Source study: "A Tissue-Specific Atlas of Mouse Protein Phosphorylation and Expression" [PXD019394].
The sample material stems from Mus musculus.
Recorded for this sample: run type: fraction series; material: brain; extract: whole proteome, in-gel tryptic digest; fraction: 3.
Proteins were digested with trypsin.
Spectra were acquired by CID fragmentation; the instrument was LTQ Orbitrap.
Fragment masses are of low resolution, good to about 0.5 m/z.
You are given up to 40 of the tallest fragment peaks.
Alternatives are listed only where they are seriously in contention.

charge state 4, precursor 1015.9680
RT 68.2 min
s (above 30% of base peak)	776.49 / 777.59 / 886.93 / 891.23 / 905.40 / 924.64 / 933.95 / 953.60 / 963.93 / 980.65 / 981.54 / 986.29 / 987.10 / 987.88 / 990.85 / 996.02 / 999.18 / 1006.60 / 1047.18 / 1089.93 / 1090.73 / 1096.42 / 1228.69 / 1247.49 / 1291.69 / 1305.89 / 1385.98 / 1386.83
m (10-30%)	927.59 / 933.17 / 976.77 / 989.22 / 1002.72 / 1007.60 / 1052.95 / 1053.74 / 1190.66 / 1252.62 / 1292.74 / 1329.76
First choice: LDHVNQAQVYEVVPC(cam)HSDC(cam)NQYIWVTEPWSVC(cam)K
Confidence in the match: 90%
Other contenders: nothing close
Formula: C179H262N48O55S3 | Monoisotopic mass: 4059.8342 Da | Precursor error: +2.1 ppm | Intensity explained: 35% | Cleavages seen: 9 of 32 | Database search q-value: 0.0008 | From protein: Thrombospondin type-1 domain-containing protein 7A (Thsd7a, Q69ZU6) | Protein positions: 1065-1097 | Protein's organism: Mus musculus | Neutral mass: 4059.843 Da | Order taken from the database: L1-S17, D18-Q21, Y22-I23, W24-V25, P28-W29, S30-V31
Interpreted peaks: 776.49 is y6, 777.59 is y6 13C, 905.40 is y7, 989.22 is b17^2, 1006.60 is y8, 1007.60 is y8 13C, 1052.95 is y25^3 or b26^3, 1190.66 is b29^3, 1247.49 is b21^2, 1252.62 is b31^3, 1291.69 is y10, 1292.74 is y10 13C, 1305.89 is b32^3, 1385.98 is b23^2